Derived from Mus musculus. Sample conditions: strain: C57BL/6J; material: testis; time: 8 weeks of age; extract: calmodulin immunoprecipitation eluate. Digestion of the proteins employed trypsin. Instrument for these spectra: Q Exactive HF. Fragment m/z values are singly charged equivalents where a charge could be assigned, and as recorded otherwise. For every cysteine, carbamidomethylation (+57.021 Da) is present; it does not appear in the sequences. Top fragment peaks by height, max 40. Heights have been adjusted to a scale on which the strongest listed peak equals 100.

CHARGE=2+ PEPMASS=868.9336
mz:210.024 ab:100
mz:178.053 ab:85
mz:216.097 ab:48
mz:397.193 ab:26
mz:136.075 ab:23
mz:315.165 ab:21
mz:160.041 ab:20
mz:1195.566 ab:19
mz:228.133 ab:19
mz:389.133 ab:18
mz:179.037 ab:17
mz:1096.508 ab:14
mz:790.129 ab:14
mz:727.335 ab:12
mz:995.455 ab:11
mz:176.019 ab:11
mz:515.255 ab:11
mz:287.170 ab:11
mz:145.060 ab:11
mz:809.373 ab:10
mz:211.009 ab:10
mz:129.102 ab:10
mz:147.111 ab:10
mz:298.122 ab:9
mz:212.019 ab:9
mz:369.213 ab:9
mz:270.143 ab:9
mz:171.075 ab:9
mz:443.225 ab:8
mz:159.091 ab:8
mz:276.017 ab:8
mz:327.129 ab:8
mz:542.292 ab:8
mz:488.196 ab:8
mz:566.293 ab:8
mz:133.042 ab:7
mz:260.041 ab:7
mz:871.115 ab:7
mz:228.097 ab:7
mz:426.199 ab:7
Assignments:
147.111 → y1
566.293 → y4
809.373 → y6
995.455 → y7
1096.508 → y8
1195.566 → y9
145.060 → b2
216.097 → b3
315.165 → b4
443.225 → b5
542.292 → b6
129.102 → y1-H2O
426.199 → b5-NH3
287.170 → a4
228.133 → internal GAV
136.075 → Imm-Y
159.091 → Imm-W
Peptide: SGAVQVVTWNEQYQK [high, 99%]
Modifications: none
Elemental formula: C77H117N21O25
Monoisotopic mass: 1735.8529 Da
Matched intensity: 37%
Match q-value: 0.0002
Cleavage: one end was not made by the enzyme